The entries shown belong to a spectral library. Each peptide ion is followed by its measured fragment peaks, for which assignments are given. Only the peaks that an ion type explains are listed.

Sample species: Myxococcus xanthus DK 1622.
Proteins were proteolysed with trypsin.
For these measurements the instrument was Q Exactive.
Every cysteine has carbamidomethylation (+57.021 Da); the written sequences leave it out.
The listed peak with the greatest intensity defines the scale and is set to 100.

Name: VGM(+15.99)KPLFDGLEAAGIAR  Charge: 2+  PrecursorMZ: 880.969
129.103	46	a2
157.098	3	b2
158.093	3	y1-NH3
175.119	12	y1
183.149	3	internal PL-CO
205.064	7	internal GM(+15.99)
211.145	3	internal PL
240.134	2	b3-CH4SO
246.155	6	y2
276.138	20	a3
304.132	20	b3
333.159	12	internal GM(+15.99)K
368.230	15	b4-CH4SO
416.262	6	y4
432.228	8	b4
487.300	2	y5
558.335	7	y6
665.360	8	y13^2
687.376	3	y7
729.410	8	y14^2
729.907	12	y14^2+i
840.461	6	y9-NH3
848.972	36	parent-CH4SO^2
857.482	30	y9
904.460	2	b8
972.511	14	y10
1119.577	17	y11
1232.665	7	y12
1329.716	100	y13
Assignment confidence: near certain, 99%

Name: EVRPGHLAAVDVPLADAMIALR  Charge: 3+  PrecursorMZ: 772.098
171.113	6	internal AV
175.119	12	y1
183.149	19	internal PL-CO
185.129	6	internal LA
201.124	6	a2
211.144	15	internal PL
242.150	7	internal AAV
256.164	5	internal LAA
286.141	5	internal AVD
300.155	4	internal LAD
338.680	15	b6^2
357.176	9	internal AAVD
385.220	7	b3
395.223	16	b7^2
397.208	5	internal PLAD
421.734	6	b8-H2O^2
430.741	40	b8^2
457.253	5	b9-H2O^2
466.260	43	b9^2
515.796	10	b10^2
535.805	21	y10^2
564.302	12	b11-H2O^2
573.307	87	b11^2
603.365	5	y5
622.842	11	b12^2
674.402	20	y6
676.350	15	b6
789.430	23	b7
860.467	36	b8
931.510	5	b9
973.553	15	y9
1070.603	100	y10
1145.606	32	b11
1169.676	6	y11
1244.674	18	b12
1284.703	10	y12
Assignment confidence: near certain, 99%

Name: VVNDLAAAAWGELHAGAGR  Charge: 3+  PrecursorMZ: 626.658
143.081	11	internal AA
159.092	37	immonium W
171.149	100	a2
175.120	20	y1
185.129	8	internal LA
199.144	45	b2
214.119	30	internal VN
230.077	30	internal ND
285.155	15	internal AAAA
313.188	8	b3
329.145	20	internal VND
343.161	35	internal NDL
360.198	26	y4
428.214	18	b4
431.238	24	y5
434.227	14	y9^2
442.228	12	internal VNDL
527.265	26	y10^2
562.782	18	y11^2
568.296	58	y6
598.301	19	y12^2
633.822	19	y13^2
669.340	24	y14^2
681.383	24	y7
725.877	9	y15^2
810.420	11	y8
840.427	7	y17^2
867.443	73	y9
1053.523	50	y10
1124.557	32	y11
1195.599	20	y12
1266.636	17	y13
1337.674	11	y14
Assignment confidence: near certain, 99%

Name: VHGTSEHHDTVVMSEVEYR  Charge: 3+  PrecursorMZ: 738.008
175.119	15	y1
195.088	4	internal HG
201.122	7	internal TV
209.139	23	a2
229.118	7	internal EV
237.135	100	b2
253.093	11	internal HD
294.155	9	b3
338.182	37	y2
467.226	8	y3
500.716	14	b9^2
542.236	17	b10-H2O^2
551.242	18	b10^2
566.297	16	y4
591.766	12	b11-H2O^2
600.774	24	b11^2
650.297	10	b12^2
695.336	11	y5
730.329	4	b7-H2O
748.339	10	b7
782.364	36	y6
801.369	4	y13^2
913.407	56	y7
979.439	13	y17-H2O^2
988.442	46	y17^2
1012.477	50	y8
1212.589	25	y10
1327.622	27	y11
1464.682	11	y12
Assignment confidence: near certain, 99%